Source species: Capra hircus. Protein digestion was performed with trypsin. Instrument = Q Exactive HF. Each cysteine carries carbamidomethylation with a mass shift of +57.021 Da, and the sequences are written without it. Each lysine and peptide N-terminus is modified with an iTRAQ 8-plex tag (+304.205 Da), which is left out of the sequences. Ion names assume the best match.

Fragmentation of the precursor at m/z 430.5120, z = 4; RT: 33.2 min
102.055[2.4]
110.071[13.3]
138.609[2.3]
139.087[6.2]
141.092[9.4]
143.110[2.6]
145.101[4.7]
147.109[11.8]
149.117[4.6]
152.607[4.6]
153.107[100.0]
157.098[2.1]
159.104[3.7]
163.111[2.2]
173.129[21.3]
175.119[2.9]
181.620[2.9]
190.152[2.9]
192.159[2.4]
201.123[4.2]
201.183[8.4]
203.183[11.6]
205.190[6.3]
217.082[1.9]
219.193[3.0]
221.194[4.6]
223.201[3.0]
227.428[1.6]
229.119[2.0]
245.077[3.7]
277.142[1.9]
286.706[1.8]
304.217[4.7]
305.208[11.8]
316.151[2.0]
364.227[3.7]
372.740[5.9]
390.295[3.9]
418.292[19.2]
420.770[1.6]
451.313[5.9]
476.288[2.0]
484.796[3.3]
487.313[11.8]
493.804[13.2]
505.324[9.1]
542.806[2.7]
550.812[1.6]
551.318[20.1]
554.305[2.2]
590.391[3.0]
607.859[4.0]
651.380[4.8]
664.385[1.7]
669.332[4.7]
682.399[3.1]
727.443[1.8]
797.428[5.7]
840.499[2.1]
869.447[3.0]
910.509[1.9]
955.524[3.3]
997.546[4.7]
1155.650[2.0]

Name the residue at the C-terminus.
K (lysine).

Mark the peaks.
y6^2 = 551.318; b1 = 418.292; imm. H = 110.071; y5^2 = 493.804; b2-H2O = 487.313; b2 = 505.324; y3^2 = 372.740; y1 = 451.313; y8^2 = 651.380; y2^2 = 304.217; y7^2 = 607.859; a1 = 390.295; y3-NH3^2 = 364.227; y5-H2O^2 = 484.796; y2-NH3 = 590.391; y6-NH3^2 = 542.806; imm. E = 102.055; internal SLD = 316.151; y3-NH3 = 727.443; y4-NH3^2 = 420.770

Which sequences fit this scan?
LSLDELHRK 0.99

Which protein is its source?
Sodium/potassium-transporting ATPase subunit alpha-1 (A0A8C2RUY5), residues 44 to 52; the same sequence is also encoded elsewhere (other genes: 5).